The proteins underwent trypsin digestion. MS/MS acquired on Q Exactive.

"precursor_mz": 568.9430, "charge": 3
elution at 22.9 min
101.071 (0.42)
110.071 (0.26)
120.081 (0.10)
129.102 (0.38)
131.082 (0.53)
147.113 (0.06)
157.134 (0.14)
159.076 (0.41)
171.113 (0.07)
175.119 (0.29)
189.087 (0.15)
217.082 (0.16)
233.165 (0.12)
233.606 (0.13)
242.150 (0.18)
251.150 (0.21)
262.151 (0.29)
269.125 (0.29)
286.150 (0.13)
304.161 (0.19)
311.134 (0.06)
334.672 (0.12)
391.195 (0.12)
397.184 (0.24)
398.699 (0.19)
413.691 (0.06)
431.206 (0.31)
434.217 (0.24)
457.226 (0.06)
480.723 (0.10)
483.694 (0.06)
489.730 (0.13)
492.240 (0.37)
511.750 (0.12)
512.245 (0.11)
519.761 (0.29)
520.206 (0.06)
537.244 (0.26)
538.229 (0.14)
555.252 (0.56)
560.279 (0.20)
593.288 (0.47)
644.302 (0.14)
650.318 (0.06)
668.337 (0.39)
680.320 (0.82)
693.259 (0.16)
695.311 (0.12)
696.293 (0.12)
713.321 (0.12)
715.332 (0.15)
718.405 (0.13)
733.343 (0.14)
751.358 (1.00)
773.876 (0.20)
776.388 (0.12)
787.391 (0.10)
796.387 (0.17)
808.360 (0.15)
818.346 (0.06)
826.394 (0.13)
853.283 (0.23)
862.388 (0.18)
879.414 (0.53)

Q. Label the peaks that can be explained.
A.
- 101.071: immonium Q
- 131.082: a2
- 159.076: b2
- 175.119: y1
- 189.087: internal ST
- 217.082: internal ES
- 242.150: internal IQ
- 262.151: y2
- 269.125: internal PGN
- 391.195: y3
- 397.184: internal PGNQ
- 431.206: y8-H2O++
- 492.240: y4
- 537.244: b6-H2O
- 538.229: b6-NH3
- 555.252: b6
- 593.288: y5
- 680.320: y6
- 695.311: b8-H2O
- 696.293: b8-NH3
- 713.321: b8
- 733.343: y7-H2O
- 751.358: y7
- 773.876: y15++
- 862.388: y8-NH3
- 879.414: y8

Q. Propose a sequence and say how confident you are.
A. SAPGNQSAIQASTTESR - very high, 99%